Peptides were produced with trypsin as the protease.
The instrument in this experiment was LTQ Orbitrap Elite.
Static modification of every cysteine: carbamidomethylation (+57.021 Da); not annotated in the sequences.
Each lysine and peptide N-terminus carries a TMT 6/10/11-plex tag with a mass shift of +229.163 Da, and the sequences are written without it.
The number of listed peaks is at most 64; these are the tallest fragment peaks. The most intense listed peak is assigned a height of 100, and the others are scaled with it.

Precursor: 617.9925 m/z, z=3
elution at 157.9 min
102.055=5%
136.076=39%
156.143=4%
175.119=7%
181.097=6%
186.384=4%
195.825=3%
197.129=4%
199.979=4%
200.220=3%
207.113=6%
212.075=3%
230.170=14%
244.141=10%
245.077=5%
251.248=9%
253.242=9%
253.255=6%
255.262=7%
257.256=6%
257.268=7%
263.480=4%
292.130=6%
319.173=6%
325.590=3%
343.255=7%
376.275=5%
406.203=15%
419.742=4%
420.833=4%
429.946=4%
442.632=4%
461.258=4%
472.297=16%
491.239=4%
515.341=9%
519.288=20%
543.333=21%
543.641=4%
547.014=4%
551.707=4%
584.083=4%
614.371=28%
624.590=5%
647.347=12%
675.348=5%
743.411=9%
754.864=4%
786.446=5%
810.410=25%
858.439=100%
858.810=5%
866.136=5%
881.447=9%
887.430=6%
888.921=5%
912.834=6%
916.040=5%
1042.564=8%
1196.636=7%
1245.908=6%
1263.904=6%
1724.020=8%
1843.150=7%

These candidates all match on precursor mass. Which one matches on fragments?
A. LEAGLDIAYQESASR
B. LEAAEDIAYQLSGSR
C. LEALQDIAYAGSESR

B
Matched b and y ions by option: 4 for A, 14 for B and 4 for C.

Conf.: almost certain, 99%
Assigned peaks: y1 175.119, y3 319.173, y4 406.203, y5 519.288, y6 647.347, y7 810.410, y8 881.447, b1 343.255, b2 472.297, b3 543.333, b4 614.371, b5 743.411, b6 858.439, b8 1042.564, y2-H2O 244.141, a3 515.341, int(ED) 245.077, int(YQ) 292.130, E immonium 102.055, Y immonium 136.076, tag ion 230.170